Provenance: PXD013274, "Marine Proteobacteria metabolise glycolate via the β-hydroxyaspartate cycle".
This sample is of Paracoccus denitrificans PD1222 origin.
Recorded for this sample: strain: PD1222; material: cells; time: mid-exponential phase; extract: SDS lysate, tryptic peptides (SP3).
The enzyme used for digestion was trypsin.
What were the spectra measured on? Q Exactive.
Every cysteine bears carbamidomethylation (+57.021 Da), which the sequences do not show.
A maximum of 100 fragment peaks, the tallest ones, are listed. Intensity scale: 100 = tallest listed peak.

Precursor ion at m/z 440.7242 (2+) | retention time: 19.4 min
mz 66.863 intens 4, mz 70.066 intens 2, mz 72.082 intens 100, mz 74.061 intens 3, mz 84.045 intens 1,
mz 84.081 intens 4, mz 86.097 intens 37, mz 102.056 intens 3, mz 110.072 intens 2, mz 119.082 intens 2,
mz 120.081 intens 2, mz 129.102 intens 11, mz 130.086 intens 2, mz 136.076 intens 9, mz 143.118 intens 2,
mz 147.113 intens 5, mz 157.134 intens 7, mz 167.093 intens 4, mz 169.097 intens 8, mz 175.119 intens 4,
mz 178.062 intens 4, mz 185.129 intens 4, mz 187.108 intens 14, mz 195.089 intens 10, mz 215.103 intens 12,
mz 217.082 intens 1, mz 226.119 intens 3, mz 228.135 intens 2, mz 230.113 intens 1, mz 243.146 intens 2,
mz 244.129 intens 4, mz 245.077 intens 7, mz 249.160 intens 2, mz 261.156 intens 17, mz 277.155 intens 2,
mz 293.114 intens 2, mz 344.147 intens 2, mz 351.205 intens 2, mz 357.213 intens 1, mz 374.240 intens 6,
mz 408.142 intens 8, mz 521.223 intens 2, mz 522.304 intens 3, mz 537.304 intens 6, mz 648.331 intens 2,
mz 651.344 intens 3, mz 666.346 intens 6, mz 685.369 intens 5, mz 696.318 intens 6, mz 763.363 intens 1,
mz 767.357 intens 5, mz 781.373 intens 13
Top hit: VDEYLNK - near certain
PTMs: none
Elemental formula: C39H61N9O14
Precursor mass error: +0.1 ppm
Explained intensity: 77%
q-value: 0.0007
Taxon: Paracoccus denitrificans
Observed mass: 879.434 Da
Peak assignments:
72.082 V immonium
84.045 E-H2O immonium
84.081 K-NH3 immonium
86.097 L/I immonium
102.056 E immonium
129.102 y1-H2O
130.086 y1-NH3
136.076 Y immonium
147.113 y1
187.108 a2
215.103 b2
217.082 internal DE-CO
228.135 internal LN
243.146 y2-H2O
244.129 y2-NH3
245.077 internal DE
249.160 internal YL-CO
261.156 y2
277.155 internal YL
293.114 internal EY
344.147 b3
357.213 y3-NH3
374.240 y3
408.142 internal DEY
521.223 internal DEYL
537.304 y4
648.331 y5-H2O
666.346 y5
763.363 y6-H2O
781.373 y6